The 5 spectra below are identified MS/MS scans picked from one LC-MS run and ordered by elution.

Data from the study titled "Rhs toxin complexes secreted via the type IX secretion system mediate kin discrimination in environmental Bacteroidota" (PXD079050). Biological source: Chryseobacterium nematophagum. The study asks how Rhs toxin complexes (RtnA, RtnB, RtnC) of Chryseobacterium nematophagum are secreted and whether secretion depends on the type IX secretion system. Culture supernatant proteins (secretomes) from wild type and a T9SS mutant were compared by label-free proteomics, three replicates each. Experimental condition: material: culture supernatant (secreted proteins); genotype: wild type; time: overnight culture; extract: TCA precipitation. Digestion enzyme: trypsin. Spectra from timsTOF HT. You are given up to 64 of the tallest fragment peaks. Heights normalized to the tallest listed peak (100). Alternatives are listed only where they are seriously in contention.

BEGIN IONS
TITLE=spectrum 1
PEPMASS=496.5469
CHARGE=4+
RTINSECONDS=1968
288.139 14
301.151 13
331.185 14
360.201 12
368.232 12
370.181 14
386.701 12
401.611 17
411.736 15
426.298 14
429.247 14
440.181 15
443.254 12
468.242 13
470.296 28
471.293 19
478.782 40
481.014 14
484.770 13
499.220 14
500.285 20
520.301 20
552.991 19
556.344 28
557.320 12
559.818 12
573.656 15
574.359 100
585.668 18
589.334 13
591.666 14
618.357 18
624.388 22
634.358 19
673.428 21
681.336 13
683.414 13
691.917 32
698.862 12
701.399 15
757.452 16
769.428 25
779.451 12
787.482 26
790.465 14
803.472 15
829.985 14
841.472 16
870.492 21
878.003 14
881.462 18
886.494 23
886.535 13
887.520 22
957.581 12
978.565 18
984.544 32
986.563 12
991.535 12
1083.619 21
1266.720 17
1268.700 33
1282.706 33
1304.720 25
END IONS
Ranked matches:
- LVNSGKLEKGAVNVSQLVK	strong
Monoisotopic mass: 1982.1524 Da
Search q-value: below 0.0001
Source protein: T9SS C-terminal target domain-containing protein (D1632_11050, A0A3M7LD22)
Ion assignments: 574.359 [y5]; 470.296 [y4-NH3]; 556.344 [y5-H2O]; 787.482 [y7]; 673.428 [y6]; 552.991 [y16^3]; 841.472 [b8]; 301.151 [int(VNS)]; 886.535 [y8]; 557.320 [y5-NH3]; 957.581 [y9]

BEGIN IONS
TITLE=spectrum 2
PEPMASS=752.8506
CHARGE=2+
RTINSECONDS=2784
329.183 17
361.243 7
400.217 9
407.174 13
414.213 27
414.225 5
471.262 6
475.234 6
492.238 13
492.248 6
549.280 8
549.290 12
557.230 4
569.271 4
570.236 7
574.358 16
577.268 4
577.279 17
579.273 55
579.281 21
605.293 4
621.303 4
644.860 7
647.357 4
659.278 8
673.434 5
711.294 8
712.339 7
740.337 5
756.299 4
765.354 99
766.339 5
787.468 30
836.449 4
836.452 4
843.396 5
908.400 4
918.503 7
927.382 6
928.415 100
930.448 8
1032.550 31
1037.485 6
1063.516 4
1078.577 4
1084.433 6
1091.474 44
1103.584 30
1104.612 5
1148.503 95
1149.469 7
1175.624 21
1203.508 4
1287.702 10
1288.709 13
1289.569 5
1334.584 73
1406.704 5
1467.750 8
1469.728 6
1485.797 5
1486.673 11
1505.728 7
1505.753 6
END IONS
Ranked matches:
- GIWGYYWSSTER	very strong
Monoisotopic mass: 1503.6783 Da
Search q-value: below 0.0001
Source protein: Fibrobacter succinogenes major paralogous domain-containing protein (D1632_06880, A0A3M7LBJ6)
Ion assignments: 928.415 [y7]; 765.354 [y6]; 1148.503 [y9]; 1334.584 [y10]; 579.273 [y5]; 1091.474 [y8]; 414.213 [b4]; 577.279 [b5]; 492.238 [y4]; 407.174 [int(WGY)]; 659.278 [y10-NH3^2]; 549.280 [a5]; 570.236 [int(WGYY)]; 740.337 [b6]; 908.400 [b7-H2O]
Probably co-isolated: SQIAANMNVNVTLK (2+), giving 329.183 [b3]; 361.243 [y3]; 400.217 [b4]; 574.358 [y5]; 787.468 [y7]; 918.503 [y8]; 1032.550 [y9]; 1103.584 [y10]; 1287.702 [y12]

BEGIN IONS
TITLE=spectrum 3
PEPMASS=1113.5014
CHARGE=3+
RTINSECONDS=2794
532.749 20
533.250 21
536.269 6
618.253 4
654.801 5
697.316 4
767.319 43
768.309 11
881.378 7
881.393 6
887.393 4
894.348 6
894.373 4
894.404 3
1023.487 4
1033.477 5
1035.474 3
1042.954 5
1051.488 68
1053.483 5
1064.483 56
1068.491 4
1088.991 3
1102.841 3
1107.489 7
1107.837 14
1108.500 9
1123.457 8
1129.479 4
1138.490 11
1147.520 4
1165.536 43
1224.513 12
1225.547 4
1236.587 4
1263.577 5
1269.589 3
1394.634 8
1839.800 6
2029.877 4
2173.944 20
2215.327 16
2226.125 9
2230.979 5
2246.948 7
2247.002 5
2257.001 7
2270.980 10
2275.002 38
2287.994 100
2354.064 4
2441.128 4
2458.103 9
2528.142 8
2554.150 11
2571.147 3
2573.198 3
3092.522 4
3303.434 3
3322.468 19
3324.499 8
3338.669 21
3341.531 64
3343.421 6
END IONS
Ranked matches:
- SFTTVC[Carbamidomethyl]GGAGIPYNQDFESAATPSIPM[Oxidation]C[Carbamidomethyl]TSR	strong
Monoisotopic mass: 3337.4690 Da
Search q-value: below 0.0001
Source protein: Fibronectin type III domain-containing protein (D1632_13490, A0A3M7L8R7)
Ion assignments: 2287.994 [y20]; 1051.488 [b11]; 1064.483 [y9]; 1165.536 [y10]; 767.319 [y6]; 2275.002 [b22]; 533.250 [y9^2 isotope]; 2173.944 [b21]; 532.749 [y9^2]; 1107.837 [precursor-NH3^3]; 2554.150 [b25-H2O]; 2270.980 [y20-NH3]; 2458.103 [y22]; 1394.634 [y13]; 2257.001 [b22-H2O]; 881.378 [b9]; 1107.489 [precursor-H2O^3]; 536.269 [b5]; 1033.477 [b11-H2O]; 2247.002 [a22]; 618.253 [int(PYNQD)]; 1023.487 [a11]; 1236.587 [y11]; 1147.520 [y10-H2O]; 2354.064 [b23-H2O]

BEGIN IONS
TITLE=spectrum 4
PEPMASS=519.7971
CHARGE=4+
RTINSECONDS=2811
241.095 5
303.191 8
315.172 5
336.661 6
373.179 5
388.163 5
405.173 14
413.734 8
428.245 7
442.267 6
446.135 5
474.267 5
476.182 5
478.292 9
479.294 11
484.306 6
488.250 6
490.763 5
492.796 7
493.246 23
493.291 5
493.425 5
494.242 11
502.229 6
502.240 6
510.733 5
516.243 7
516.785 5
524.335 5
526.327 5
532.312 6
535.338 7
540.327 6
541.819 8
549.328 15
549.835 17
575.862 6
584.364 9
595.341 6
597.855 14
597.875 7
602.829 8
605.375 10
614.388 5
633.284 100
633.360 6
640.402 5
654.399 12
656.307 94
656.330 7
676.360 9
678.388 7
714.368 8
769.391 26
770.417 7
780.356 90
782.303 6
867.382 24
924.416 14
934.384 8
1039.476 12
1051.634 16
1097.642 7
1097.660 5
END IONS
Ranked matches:
- IKDVAKDITIPLIYGGMTK	strong
Monoisotopic mass: 2075.1700 Da
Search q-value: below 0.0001
Source protein: Polyisoprenoid-binding protein (D1632_16935, A0A3M7L5X8)
Ion assignments: 656.307 [y6]; 769.391 [y7]; 493.246 [y5]; 549.328 [b10^2]; 597.855 [b11^2]; 654.399 [b12^2]; 492.796 [b9^2]; 540.327 [b10-H2O^2]; 442.267 [b8^2]; 1097.660 [b10]

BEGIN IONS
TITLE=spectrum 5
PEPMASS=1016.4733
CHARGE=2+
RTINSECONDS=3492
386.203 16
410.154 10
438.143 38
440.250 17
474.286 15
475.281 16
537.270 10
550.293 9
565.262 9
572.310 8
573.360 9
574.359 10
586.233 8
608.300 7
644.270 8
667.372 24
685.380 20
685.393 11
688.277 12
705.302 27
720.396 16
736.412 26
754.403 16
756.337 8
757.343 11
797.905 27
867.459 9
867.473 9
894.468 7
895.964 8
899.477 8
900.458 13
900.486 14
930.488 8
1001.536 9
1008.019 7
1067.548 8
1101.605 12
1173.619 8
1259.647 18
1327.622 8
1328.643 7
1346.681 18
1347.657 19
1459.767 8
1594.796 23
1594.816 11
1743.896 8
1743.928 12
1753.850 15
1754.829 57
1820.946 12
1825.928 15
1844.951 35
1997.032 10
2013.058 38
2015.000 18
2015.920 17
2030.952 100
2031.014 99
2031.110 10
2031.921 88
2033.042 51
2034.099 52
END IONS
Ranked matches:
- YNC[Carbamidomethyl]PAVEMEAFGLFANAK	strong
Monoisotopic mass: 2030.9230 Da
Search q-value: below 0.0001
Source protein: Uridine phosphorylase (deoD, A0A3M7TEY6)
Ion assignments: 2031.921 [precursor]; 1754.829 [y16]; 438.143 [b3]; 797.905 [y15^2]; 705.302 [b6]; 1594.796 [y15]; 720.396 [y7]; 386.203 [y4-NH3]; 688.277 [b6-NH3]; 410.154 [a3]; 867.473 [y8]; 550.293 [y5]; 1327.622 [y12]; 1067.548 [y10]
Probably co-isolated: SVTLGNLSSATTYYVWIR (2+), giving 736.412 [y5]; 899.477 [y6]; 930.488 [b10]; 1259.647 [y10]; 1743.896 [y15]; 1844.951 [y16]